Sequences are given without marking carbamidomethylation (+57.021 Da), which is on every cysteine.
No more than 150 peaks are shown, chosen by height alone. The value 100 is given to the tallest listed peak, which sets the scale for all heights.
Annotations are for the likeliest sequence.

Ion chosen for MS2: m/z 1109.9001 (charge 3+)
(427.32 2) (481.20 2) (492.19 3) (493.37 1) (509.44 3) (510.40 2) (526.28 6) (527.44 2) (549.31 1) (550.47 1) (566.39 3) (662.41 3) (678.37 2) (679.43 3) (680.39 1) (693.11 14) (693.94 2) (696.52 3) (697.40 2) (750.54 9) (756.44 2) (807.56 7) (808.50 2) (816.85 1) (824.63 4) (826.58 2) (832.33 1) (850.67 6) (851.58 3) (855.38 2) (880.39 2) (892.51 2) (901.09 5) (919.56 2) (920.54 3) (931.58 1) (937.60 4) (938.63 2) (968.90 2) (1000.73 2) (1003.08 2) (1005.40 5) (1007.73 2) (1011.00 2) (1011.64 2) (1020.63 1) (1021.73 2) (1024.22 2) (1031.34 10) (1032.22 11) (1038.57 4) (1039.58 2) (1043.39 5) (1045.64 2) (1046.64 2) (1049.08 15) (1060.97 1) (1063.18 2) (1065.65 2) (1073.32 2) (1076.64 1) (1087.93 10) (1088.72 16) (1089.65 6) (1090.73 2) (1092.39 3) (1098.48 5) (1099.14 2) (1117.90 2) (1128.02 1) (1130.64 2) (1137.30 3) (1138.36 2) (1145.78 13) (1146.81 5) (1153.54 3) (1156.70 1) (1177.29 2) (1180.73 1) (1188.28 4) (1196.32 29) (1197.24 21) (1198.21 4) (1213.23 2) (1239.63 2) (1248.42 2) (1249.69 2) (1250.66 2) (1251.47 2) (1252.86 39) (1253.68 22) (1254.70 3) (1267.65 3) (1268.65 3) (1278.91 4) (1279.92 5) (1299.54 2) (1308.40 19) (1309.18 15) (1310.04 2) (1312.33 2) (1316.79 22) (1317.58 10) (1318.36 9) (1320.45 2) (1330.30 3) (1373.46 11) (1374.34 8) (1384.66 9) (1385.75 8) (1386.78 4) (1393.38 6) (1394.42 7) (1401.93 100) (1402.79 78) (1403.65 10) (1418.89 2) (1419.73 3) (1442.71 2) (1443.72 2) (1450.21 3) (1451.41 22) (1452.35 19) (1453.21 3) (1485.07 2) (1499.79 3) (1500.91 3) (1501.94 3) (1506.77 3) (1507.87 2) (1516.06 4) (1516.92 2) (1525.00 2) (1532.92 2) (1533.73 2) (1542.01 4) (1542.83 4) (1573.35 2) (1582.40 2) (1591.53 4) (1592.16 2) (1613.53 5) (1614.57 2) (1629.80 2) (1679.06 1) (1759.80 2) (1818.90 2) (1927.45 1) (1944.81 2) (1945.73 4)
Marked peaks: y12 (1384.66); y12++ (693.11); y13 +D (1499.79); y13++ (750.54); y15++ +TV (850.67); y16++ +T (901.09); y18++ +PY (1031.34); y19++ +N (1087.93); y20++ +D (1145.78); y21++ +T (1196.32); y22++ +L (1252.86); y23++ +Q (1316.79); y24++ +L (1373.46); y25++ +G (1401.93); y26++ +V (1451.41); b5 (526.28); b7 +GL (696.52); b8 +Q (824.63); b9 +L (937.60); b10 +T (1038.57); b11 +D (1153.54); b12 +N (1267.65); b28++ (1542.01); b29++ +V (1591.53); b6-NH3 (566.39); b7-H2O (678.37); b7-NH3 (679.43); b9-NH3 (920.54); b12-NH3 (1250.66); b5 M+1 (527.44); b7-NH3 M+1 (680.39); b9 M+1 (938.63); b10 M+1 (1039.58); b12-NH3 M+1 (1251.47); b12 M+1 (1268.65); y12 M+1 (1385.75); y13 M+1 (1500.91)
Best match: LANQVGLQLTDNPYTTVDPQDIANKWADVK - 0.99
Mods: none
Elemental formula: C147H231N39O49
Theoretical neutral mass: 3326.6783 Da
Mass error: +0.1 ppm
Bond coverage: 15 of 29
Protein's organism: Magallana gigas

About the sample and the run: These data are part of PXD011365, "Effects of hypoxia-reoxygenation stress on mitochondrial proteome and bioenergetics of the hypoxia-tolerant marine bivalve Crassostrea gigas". Biological source: Magallana gigas. Sample details: material: gill mitochondria; extract: phosphoprotein-enriched mitochondrial proteins. The proteins had been digested by trypsin. Fragment masses are of low resolution, good to about 0.5 m/z.